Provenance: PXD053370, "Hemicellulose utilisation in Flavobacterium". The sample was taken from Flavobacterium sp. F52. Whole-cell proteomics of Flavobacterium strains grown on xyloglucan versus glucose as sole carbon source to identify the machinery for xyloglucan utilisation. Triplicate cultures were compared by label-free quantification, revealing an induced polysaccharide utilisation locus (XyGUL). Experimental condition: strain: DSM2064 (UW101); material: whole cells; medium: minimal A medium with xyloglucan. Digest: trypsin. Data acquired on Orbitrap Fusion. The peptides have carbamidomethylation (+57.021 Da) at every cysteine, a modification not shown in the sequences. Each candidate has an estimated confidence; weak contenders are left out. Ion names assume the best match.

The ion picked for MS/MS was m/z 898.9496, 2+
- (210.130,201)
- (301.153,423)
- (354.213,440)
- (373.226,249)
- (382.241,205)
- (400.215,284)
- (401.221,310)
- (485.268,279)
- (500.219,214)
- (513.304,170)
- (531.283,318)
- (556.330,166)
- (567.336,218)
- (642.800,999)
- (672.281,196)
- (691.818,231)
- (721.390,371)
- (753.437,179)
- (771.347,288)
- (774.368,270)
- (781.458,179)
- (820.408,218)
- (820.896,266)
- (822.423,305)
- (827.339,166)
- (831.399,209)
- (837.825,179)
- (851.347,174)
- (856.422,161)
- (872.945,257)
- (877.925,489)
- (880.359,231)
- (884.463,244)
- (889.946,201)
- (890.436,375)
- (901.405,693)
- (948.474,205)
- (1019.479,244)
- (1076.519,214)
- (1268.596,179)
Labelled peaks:
mz,ion
531.283,y4
774.368,y7 +AGN(+0.98)
831.399,y8 +G
1019.479,y10 +ST
642.800,y13++ +AHG
820.896,y17++
400.215,b5
513.304,b6 +I
721.390,b8 +AH
948.474,b11-H2O
1076.519,b13-H2O
889.946,p-H2O++
890.436,p-NH3++
Candidates:
- VGATAIAHGSTGAGN(+0.98)DQIR, probability 45%
- another sequence or form, probability 55%
Neutral mass: 1795.885 Da